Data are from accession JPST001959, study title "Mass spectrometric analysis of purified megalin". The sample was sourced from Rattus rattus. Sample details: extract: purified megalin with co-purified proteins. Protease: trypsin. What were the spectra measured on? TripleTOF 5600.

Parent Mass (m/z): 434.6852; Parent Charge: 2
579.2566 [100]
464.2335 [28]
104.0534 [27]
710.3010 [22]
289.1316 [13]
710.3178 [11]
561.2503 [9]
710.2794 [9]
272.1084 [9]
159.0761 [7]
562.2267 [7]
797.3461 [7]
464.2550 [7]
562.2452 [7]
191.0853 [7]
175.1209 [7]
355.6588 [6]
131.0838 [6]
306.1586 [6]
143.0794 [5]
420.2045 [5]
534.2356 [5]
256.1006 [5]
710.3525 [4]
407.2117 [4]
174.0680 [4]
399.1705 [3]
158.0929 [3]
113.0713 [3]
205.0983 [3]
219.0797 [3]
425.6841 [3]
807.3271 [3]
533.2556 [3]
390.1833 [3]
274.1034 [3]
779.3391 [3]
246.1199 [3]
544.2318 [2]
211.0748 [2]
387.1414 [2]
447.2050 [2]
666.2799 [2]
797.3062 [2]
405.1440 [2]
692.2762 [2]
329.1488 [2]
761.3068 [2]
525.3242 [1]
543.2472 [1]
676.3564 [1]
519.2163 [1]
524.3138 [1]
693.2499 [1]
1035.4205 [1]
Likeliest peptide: ASMDGTMR
Probability correct: 99%
Molecular formula: C32H57N11O13S2 | Error: -2.3 ppm | Intensity explained: 74% | Bond coverage: 7 of 7 | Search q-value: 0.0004 | Observed mass: 867.356 Da
Identified fragments: 175.1209 [y1], 306.1586 [y2], 407.2117 [y3], 464.2335 [y4], 579.2566 [y5], 710.3010 [y6], 355.6588 [y6(2+)], 797.3461 [y7], 399.1705 [y7(2+)], 159.0761 [b2], 405.1440 [b4], 158.0929 [y1-17], 289.1316 [y2-17], 390.1833 [y3-17], 447.2050 [y4-17], 561.2503 [y5-18], 562.2267 [y5-17], 692.2762 [y6-18], 272.1084 [b3-18], 387.1414 [b4-18], 131.0838 [a2], 425.6841 [precursor-18(2+)], 191.0853 [internal-SM-28], 219.0797 [internal-SM], 274.1034 [internal-DGT], 104.0534 [imm. M]